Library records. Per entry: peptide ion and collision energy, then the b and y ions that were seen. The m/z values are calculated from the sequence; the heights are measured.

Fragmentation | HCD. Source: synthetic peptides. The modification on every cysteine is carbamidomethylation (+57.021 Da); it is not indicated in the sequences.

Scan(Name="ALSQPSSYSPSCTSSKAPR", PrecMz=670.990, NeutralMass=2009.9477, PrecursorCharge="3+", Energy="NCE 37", peaks=[
    (175.12, 9, "y1"),
    (185.13, 38, "b2"),
    (272.17, 13, "y2"),
    (343.21, 12, "y3"),
    (400.22, 3, "b4"),
    (453.73, 5, "y8++"),
    (471.30, 6, "y4"),
    (497.24, 5, "y9++"),
    (545.77, 40, "y10++"),
    (558.34, 7, "y5"),
    (589.29, 26, "y11++"),
    (645.37, 18, "y6"),
    (670.82, 6, "y12++"),
    (714.33, 8, "y13++"),
    (746.42, 15, "y7"),
    (757.85, 10, "y14++"),
    (806.38, 23, "y15++"),
    (906.45, 15, "y8"),
    (993.48, 17, "y9"),
    (1090.53, 100, "y10"),
    (1177.56, 42, "y11"),
    (1340.63, 9, "y12"),
    (1427.66, 9, "y13"),
    (1514.69, 9, "y14")
])

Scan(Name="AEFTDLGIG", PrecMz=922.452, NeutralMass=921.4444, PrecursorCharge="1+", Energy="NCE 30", peaks=[
    (189.12, 18, "y2"),
    (201.09, 100, "b2"),
    (348.16, 57, "b3"),
    (449.20, 17, "b4"),
    (564.23, 60, "b5"),
    (677.31, 22, "b6"),
    (734.34, 51, "b7")
])

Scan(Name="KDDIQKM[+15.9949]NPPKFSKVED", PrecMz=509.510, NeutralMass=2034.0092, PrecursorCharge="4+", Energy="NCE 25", peaks=[
    (134.04, 33, "y1"),
    (359.16, 33, "b3"),
    (362.68, 22, "y6++"),
    (472.24, 33, "b4"),
    (479.25, 11, "y12+++"),
    (495.24, 33, "b8++"),
    (523.78, 33, "y9++"),
    (559.63, 67, "y14+++"),
    (577.28, 22, "y5"),
    (580.80, 22, "y10++"),
    (591.65, 11, "b15+++"),
    (597.97, 11, "y15+++"),
    (636.31, 100, "y16+++"),
    (654.32, 33, "y11++"),
    (656.34, 11, "b11++"),
    (718.37, 33, "y12++"),
    (724.35, 22, "y6")
])

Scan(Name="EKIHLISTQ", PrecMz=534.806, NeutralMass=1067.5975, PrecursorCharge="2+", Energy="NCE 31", peaks=[
    (147.08, 100, "y1"),
    (248.12, 36, "y2"),
    (258.14, 4, "b2"),
    (335.16, 19, "y3"),
    (371.23, 11, "b3"),
    (448.24, 5, "y4"),
    (461.77, 3, "b8++"),
    (470.28, 3, "y8++"),
    (508.29, 21, "b4"),
    (561.32, 3, "y5"),
    (621.37, 19, "b5"),
    (698.38, 6, "y6"),
    (734.46, 27, "b6"),
    (811.47, 5, "y7"),
    (821.49, 11, "b7"),
    (922.54, 14, "b8")
])